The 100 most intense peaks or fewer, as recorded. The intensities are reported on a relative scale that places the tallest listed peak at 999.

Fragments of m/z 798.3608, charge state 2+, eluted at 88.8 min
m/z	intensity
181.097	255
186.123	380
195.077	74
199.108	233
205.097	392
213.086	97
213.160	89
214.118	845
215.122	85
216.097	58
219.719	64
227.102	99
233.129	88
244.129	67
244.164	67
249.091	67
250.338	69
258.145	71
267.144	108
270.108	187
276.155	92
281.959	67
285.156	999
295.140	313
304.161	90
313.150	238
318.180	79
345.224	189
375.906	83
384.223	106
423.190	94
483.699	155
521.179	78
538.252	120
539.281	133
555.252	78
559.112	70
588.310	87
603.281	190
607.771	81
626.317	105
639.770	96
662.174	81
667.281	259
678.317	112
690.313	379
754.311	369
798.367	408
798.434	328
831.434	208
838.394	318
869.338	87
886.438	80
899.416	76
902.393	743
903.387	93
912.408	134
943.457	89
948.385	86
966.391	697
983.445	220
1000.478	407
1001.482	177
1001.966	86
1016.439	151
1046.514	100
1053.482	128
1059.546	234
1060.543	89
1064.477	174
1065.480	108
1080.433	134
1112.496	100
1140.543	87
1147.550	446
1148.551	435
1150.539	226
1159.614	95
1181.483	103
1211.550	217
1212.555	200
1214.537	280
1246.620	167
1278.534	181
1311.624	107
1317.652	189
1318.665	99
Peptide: GFLPTNPDSPM[+15.9949]M[+15.9949]EK (0.99)
Modified residues: oxidation on M11 and oxidation on M12; Chemical formula: C68H106N16O24S2; Backbone bonds with an ion: 10 of 13; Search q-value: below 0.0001; Source protein: corrinoid adenosyltransferase (btuR, Q8KDV3); Location: 66-79; Precursor neutral mass: 1594.707 Da; Order not shown by the fragments: G1-F2, P10-M11, E13-K14
Assignments: 902.39 [y8-CH4SO], 966.39 [y8], 205.10 [b2], 690.31 [y6-CH4SO], 754.31 [y6], 295.14 [internal PTN-H2O], 1214.54 [y11-CH4SO], 667.28 [y5], 313.15 [internal PTN], 603.28 [y5-CH4SO], 1278.53 [y11], 483.70 [y8(2+)], 1016.44 [y9-CH4SO], 1080.43 [y9], 912.41 [b9-NH3], 1181.48 [y10], 639.77 [y11(2+)], 423.19 [y3], 276.16 [y2], 869.34 [y7], 948.39 [y8-H2O], 607.77 [y11-CH4SO(2+)], 318.18 [b3], 258.15 [y2-H2O]
Another precursor seems to contribute: NVAVFGGGNTAM[+15.9949]DAVR (2+), giving 214.12 [b2], 285.16 [b3], 345.22 [y3], 384.22 [b4], 588.31 [b6], 1064.48 [y11], 1211.55 [y12]

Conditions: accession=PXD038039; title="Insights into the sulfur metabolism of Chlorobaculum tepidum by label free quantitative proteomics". The specimen is from Chlorobaculum tepidum TLS. Sample conditions: material: whole cell lysate; time: 20 hours post incubation. The proteins were cleaved with trypsin. The experiment used HCD for fragmentation.